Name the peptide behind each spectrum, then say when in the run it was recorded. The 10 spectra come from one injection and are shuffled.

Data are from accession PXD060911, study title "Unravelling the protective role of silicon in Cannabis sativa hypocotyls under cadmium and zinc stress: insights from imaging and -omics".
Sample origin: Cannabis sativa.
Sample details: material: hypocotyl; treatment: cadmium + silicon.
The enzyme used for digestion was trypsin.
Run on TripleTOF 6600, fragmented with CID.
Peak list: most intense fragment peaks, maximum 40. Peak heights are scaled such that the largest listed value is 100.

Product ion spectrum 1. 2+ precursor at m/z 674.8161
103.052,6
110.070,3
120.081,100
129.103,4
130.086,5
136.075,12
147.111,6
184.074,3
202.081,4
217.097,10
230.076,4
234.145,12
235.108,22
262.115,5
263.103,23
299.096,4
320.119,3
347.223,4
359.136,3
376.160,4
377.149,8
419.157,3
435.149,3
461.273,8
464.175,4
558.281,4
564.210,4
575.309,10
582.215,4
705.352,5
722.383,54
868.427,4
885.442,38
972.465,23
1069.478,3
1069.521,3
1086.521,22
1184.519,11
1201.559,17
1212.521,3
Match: FDNSYFNNLSK (prob. 99%)
Annotated peaks:
103.052,6 "unknown"
110.070,3 "unknown"
120.081,100 "Imm-F"
129.103,4 "y1-H2O"
130.086,5 "y1-NH3"
136.075,12 "Imm-Y"
147.111,6 "y1"
184.074,3 "unknown"
202.081,4 "internal NS"
217.097,10 "unknown"
230.076,4 "internal DN"
234.145,12 "y2"
235.108,22 "a2"
262.115,5 "unknown"
263.103,23 "b2"
299.096,4 "unknown"
320.119,3 "unknown"
347.223,4 "y3"
359.136,3 "b3-H2O"
376.160,4 "internal FNN"
377.149,8 "b3"
419.157,3 "unknown"
435.149,3 "unknown"
461.273,8 "y4"
464.175,4 "b4"
558.281,4 "y5-NH3"
564.210,4 "unknown"
575.309,10 "y5"
582.215,4 "unknown"
705.352,5 "y6-NH3"
722.383,54 "y6"
868.427,4 "y7-NH3"
885.442,38 "y7"
972.465,23 "y8"
1069.478,3 "y9-NH3"
1069.521,3 "unknown"
1086.521,22 "y9"
1184.519,11 "b10-H2O"
1201.559,17 "y10"
1212.521,3 "unknown"
Recorded at 40.3 min

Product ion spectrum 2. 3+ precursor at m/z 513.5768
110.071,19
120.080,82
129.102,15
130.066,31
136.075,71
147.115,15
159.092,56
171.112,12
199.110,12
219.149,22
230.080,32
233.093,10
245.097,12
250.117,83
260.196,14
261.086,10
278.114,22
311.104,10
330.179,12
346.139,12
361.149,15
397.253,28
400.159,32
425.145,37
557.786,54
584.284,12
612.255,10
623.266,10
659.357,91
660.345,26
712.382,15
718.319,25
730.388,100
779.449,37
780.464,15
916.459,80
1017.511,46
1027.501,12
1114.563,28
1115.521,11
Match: NYM[Oxidation]PTWAFDHIK (prob. 99%)
Annotated peaks:
110.071,19 "Imm-H"
120.080,82 "Imm-F"
129.102,15 "y1-H2O"
130.066,31 "unknown"
136.075,71 "Imm-Y"
147.115,15 "y1"
159.092,56 "Imm-W"
171.112,12 "unknown"
199.110,12 "unknown"
219.149,22 "unknown"
230.080,32 "unknown"
233.093,10 "unknown"
245.097,12 "unknown"
250.117,83 "a2"
260.196,14 "y2"
261.086,10 "b2-NH3"
278.114,22 "b2"
311.104,10 "internal YM[Oxidation]"
330.179,12 "y5(2+)"
346.139,12 "internal M[Oxidation]PT"
361.149,15 "b3-CH4SO"
397.253,28 "y3"
400.159,32 "internal FDH"
425.145,37 "b3"
557.786,54 "y9(2+)"
584.284,12 "unknown"
612.255,10 "unknown"
623.266,10 "unknown"
659.357,91 "y5"
660.345,26 "unknown"
712.382,15 "y6-H2O"
718.319,25 "internal PTWAFD"
730.388,100 "y6"
779.449,37 "unknown"
780.464,15 "unknown"
916.459,80 "y7"
1017.511,46 "y8"
1027.501,12 "unknown"
1114.563,28 "y9"
1115.521,11 "unknown"
Recorded at 38.6 min

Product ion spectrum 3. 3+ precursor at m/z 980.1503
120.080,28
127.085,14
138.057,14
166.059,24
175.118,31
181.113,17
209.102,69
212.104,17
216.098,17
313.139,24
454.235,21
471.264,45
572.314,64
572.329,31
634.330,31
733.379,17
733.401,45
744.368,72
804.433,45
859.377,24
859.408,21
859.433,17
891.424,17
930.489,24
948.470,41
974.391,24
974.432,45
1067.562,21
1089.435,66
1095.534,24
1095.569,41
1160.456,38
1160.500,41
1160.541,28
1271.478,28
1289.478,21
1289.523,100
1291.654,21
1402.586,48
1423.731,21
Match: AHPNTLVASGFLTNLIEADDDGDTPAQR (prob. 99%)
Annotated peaks:
120.080,28 "Imm-F"
127.085,14 "unknown"
138.057,14 "unknown"
166.059,24 "unknown"
175.118,31 "y1"
181.113,17 "unknown"
209.102,69 "b2"
212.104,17 "internal PN"
216.098,17 "internal NT"
313.139,24 "unknown"
454.235,21 "y4-NH3"
471.264,45 "y4"
572.314,64 "y5"
572.329,31 "unknown"
634.330,31 "b6"
733.379,17 "unknown"
733.401,45 "b7"
744.368,72 "y7"
804.433,45 "b8"
859.377,24 "y8"
859.408,21 "unknown"
859.433,17 "unknown"
891.424,17 "unknown"
930.489,24 "b10-H2O"
948.470,41 "unknown"
974.391,24 "unknown"
974.432,45 "y9"
1067.562,21 "a11"
1089.435,66 "y10"
1095.534,24 "unknown"
1095.569,41 "b11"
1160.456,38 "unknown"
1160.500,41 "y11"
1160.541,28 "unknown"
1271.478,28 "unknown"
1289.478,21 "unknown"
1289.523,100 "y12"
1291.654,21 "b13-H2O"
1402.586,48 "y13"
1423.731,21 "b14"
Recorded at 58.5 min

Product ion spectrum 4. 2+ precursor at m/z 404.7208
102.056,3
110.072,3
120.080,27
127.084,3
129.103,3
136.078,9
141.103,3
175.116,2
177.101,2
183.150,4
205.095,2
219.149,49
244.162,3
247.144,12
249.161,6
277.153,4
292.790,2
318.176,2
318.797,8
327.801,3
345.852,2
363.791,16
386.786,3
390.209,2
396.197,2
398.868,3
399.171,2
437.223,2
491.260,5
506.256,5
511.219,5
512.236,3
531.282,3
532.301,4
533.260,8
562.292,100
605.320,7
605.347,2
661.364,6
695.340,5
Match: FVATQSR (prob. 90%)
Annotated peaks:
102.056,3 "unknown"
110.072,3 "unknown"
120.080,27 "Imm-F"
127.084,3 "unknown"
129.103,3 "unknown"
136.078,9 "unknown"
141.103,3 "unknown"
175.116,2 "y1"
177.101,2 "unknown"
183.150,4 "unknown"
205.095,2 "unknown"
219.149,49 "a2"
244.162,3 "unknown"
247.144,12 "b2"
249.161,6 "unknown"
277.153,4 "unknown"
292.790,2 "unknown"
318.176,2 "b3"
318.797,8 "unknown"
327.801,3 "unknown"
345.852,2 "unknown"
363.791,16 "unknown"
386.786,3 "unknown"
390.209,2 "y3"
396.197,2 "unknown"
398.868,3 "unknown"
399.171,2 "unknown"
437.223,2 "unknown"
491.260,5 "y4"
506.256,5 "unknown"
511.219,5 "unknown"
512.236,3 "unknown"
531.282,3 "unknown"
532.301,4 "unknown"
533.260,8 "unknown"
562.292,100 "y5"
605.320,7 "unknown"
605.347,2 "unknown"
661.364,6 "y6"
695.340,5 "unknown"
Recorded at 11.7 min

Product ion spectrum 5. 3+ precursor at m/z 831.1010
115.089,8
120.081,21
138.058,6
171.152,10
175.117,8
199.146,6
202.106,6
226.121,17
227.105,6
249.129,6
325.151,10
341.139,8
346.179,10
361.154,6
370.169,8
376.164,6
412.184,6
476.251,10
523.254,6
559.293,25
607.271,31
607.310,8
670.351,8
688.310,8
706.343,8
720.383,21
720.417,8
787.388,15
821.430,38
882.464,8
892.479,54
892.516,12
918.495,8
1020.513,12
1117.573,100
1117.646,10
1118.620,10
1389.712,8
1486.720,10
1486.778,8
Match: VVDGSTFVISPGTNPQATLMMIGR (prob. 99%)
Annotated peaks:
115.089,8 "unknown"
120.081,21 "Imm-F"
138.058,6 "unknown"
171.152,10 "a2"
175.117,8 "y1"
199.146,6 "b2"
202.106,6 "unknown"
226.121,17 "unknown"
227.105,6 "unknown"
249.129,6 "unknown"
325.151,10 "unknown"
341.139,8 "unknown"
346.179,10 "internal TLM"
361.154,6 "unknown"
370.169,8 "internal PGTN"
376.164,6 "unknown"
412.184,6 "unknown"
476.251,10 "unknown"
523.254,6 "unknown"
559.293,25 "y10(2+)"
607.271,31 "unknown"
607.310,8 "y5"
670.351,8 "unknown"
688.310,8 "unknown"
706.343,8 "b7"
720.383,21 "y6"
720.417,8 "unknown"
787.388,15 "y15(2+)"
821.430,38 "y7"
882.464,8 "unknown"
892.479,54 "y8"
892.516,12 "unknown"
918.495,8 "b9"
1020.513,12 "y9"
1117.573,100 "y10"
1117.646,10 "unknown"
1118.620,10 "unknown"
1389.712,8 "y13"
1486.720,10 "unknown"
1486.778,8 "y14"
Recorded at 61.7 min

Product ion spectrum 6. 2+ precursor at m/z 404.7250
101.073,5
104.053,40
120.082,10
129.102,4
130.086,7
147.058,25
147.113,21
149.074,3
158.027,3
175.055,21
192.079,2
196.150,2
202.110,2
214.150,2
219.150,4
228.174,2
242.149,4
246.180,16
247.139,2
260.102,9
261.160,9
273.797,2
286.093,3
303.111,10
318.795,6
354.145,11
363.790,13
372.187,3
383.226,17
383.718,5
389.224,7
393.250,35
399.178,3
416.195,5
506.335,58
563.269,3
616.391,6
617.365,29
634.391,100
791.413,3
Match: MGNLFVK (prob. 90%)
Annotated peaks:
101.073,5 "unknown"
104.053,40 "Imm-M"
120.082,10 "Imm-F"
129.102,4 "y1-H2O"
130.086,7 "y1-NH3"
147.058,25 "unknown"
147.113,21 "y1"
149.074,3 "unknown"
158.027,3 "unknown"
175.055,21 "unknown"
192.079,2 "unknown"
196.150,2 "unknown"
202.110,2 "unknown"
214.150,2 "unknown"
219.150,4 "unknown"
228.174,2 "unknown"
242.149,4 "unknown"
246.180,16 "y2"
247.139,2 "unknown"
260.102,9 "unknown"
261.160,9 "unknown"
273.797,2 "unknown"
286.093,3 "unknown"
303.111,10 "b3"
318.795,6 "unknown"
354.145,11 "unknown"
363.790,13 "unknown"
372.187,3 "unknown"
383.226,17 "unknown"
383.718,5 "unknown"
389.224,7 "unknown"
393.250,35 "y3"
399.178,3 "unknown"
416.195,5 "b4"
506.335,58 "y4"
563.269,3 "b5"
616.391,6 "unknown"
617.365,29 "unknown"
634.391,100 "unknown"
791.413,3 "unknown"
Recorded at 49.4 min

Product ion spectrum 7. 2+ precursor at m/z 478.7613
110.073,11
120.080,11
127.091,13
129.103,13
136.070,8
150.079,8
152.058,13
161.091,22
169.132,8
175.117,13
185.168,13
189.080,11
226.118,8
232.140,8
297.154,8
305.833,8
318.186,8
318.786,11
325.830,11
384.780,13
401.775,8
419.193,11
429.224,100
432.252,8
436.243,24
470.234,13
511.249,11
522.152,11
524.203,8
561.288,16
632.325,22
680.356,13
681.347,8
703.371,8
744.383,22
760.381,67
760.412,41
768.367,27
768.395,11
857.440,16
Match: VPGAAEASVR (prob. 99%)
Annotated peaks:
110.073,11 "unknown"
120.080,11 "unknown"
127.091,13 "unknown"
129.103,13 "unknown"
136.070,8 "unknown"
150.079,8 "unknown"
152.058,13 "unknown"
161.091,22 "unknown"
169.132,8 "a2"
175.117,13 "y1"
185.168,13 "unknown"
189.080,11 "unknown"
226.118,8 "internal PGA"
232.140,8 "unknown"
297.154,8 "internal PGAA"
305.833,8 "unknown"
318.186,8 "unknown"
318.786,11 "unknown"
325.830,11 "unknown"
384.780,13 "unknown"
401.775,8 "unknown"
419.193,11 "unknown"
429.224,100 "y9(2+)"
432.252,8 "y4"
436.243,24 "unknown"
470.234,13 "unknown"
511.249,11 "unknown"
522.152,11 "unknown"
524.203,8 "unknown"
561.288,16 "y5"
632.325,22 "y6"
680.356,13 "unknown"
681.347,8 "unknown"
703.371,8 "y7"
744.383,22 "unknown"
760.381,67 "y8"
760.412,41 "unknown"
768.367,27 "unknown"
768.395,11 "unknown"
857.440,16 "y9"
Recorded at 15.4 min

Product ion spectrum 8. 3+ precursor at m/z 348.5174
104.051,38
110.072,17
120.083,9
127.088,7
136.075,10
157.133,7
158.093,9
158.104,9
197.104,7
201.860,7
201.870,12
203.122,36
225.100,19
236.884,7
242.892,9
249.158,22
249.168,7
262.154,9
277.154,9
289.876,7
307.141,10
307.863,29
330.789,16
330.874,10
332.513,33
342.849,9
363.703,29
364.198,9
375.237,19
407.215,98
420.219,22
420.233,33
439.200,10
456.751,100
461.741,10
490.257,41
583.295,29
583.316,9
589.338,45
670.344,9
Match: MVSHVDLSR (prob. 99%)
Annotated peaks:
104.051,38 "Imm-M"
110.072,17 "Imm-H"
120.083,9 "unknown"
127.088,7 "unknown"
136.075,10 "unknown"
157.133,7 "unknown"
158.093,9 "y1-NH3"
158.104,9 "unknown"
197.104,7 "internal SH-CO"
201.860,7 "unknown"
201.870,12 "unknown"
203.122,36 "a2"
225.100,19 "internal SH"
236.884,7 "unknown"
242.892,9 "unknown"
249.158,22 "unknown"
249.168,7 "unknown"
262.154,9 "y2"
277.154,9 "unknown"
289.876,7 "unknown"
307.141,10 "unknown"
307.863,29 "unknown"
330.789,16 "unknown"
330.874,10 "unknown"
332.513,33 "unknown"
342.849,9 "unknown"
363.703,29 "y6(2+)"
364.198,9 "unknown"
375.237,19 "y3"
407.215,98 "y7(2+)"
420.219,22 "unknown"
420.233,33 "unknown"
439.200,10 "unknown"
456.751,100 "y8(2+)"
461.741,10 "unknown"
490.257,41 "y4"
583.295,29 "unknown"
583.316,9 "unknown"
589.338,45 "y5"
670.344,9 "unknown"
Recorded at 16.9 min

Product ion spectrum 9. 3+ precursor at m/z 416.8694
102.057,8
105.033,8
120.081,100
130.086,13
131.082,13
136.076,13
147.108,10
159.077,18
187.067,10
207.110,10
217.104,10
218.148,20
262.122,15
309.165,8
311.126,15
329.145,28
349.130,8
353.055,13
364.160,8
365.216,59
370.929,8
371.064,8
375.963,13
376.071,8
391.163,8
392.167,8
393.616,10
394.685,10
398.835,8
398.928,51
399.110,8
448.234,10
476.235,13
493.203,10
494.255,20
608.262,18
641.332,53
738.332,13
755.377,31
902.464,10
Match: SATSFNFEFAK (prob. 99%)
Annotated peaks:
102.057,8 "unknown"
105.033,8 "unknown"
120.081,100 "Imm-F"
130.086,13 "y1-NH3"
131.082,13 "a2"
136.076,13 "unknown"
147.108,10 "unknown"
159.077,18 "b2"
187.067,10 "unknown"
207.110,10 "unknown"
217.104,10 "unknown"
218.148,20 "y2"
262.122,15 "unknown"
309.165,8 "unknown"
311.126,15 "unknown"
329.145,28 "b4-H2O"
349.130,8 "unknown"
353.055,13 "unknown"
364.160,8 "unknown"
365.216,59 "y3"
370.929,8 "unknown"
371.064,8 "unknown"
375.963,13 "unknown"
376.071,8 "unknown"
391.163,8 "unknown"
392.167,8 "unknown"
393.616,10 "unknown"
394.685,10 "unknown"
398.835,8 "unknown"
398.928,51 "unknown"
399.110,8 "unknown"
448.234,10 "unknown"
476.235,13 "unknown"
493.203,10 "unknown"
494.255,20 "y4"
608.262,18 "b6"
641.332,53 "y5"
738.332,13 "y6-NH3"
755.377,31 "y6"
902.464,10 "unknown"
Recorded at 42.9 min

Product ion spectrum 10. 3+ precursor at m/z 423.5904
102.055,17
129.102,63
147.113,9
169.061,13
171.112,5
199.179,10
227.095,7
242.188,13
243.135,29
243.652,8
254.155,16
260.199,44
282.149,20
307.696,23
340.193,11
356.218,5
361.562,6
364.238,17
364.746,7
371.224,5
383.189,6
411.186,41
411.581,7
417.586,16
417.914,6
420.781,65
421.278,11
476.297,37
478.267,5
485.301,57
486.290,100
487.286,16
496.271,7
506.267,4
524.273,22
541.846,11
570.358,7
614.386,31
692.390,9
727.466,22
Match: EGLEILKPELK (prob. 99%)
Annotated peaks:
102.055,17 "a1"
129.102,63 "y1-H2O"
147.113,9 "y1"
169.061,13 "b2-H2O"
171.112,5 "internal GL"
199.179,10 "unknown"
227.095,7 "unknown"
242.188,13 "y2-H2O"
243.135,29 "internal LE"
243.652,8 "y4(2+)"
254.155,16 "unknown"
260.199,44 "y2"
282.149,20 "b3-H2O"
307.696,23 "y5(2+)"
340.193,11 "unknown"
356.218,5 "internal LEI"
361.562,6 "unknown"
364.238,17 "y6(2+)"
364.746,7 "unknown"
371.224,5 "y3-H2O"
383.189,6 "unknown"
411.186,41 "b4-H2O"
411.581,7 "unknown"
417.586,16 "parent-H2O(3+)"
417.914,6 "parent-NH3(3+)"
420.781,65 "y7(2+)"
421.278,11 "unknown"
476.297,37 "y8-H2O(2+)"
478.267,5 "unknown"
485.301,57 "y8(2+)"
486.290,100 "y4"
487.286,16 "unknown"
496.271,7 "b9-H2O(2+)"
506.267,4 "unknown"
524.273,22 "b5-H2O"
541.846,11 "y9(2+)"
570.358,7 "y10(2+)"
614.386,31 "y5"
692.390,9 "unknown"
727.466,22 "y6"
Recorded at 36.6 min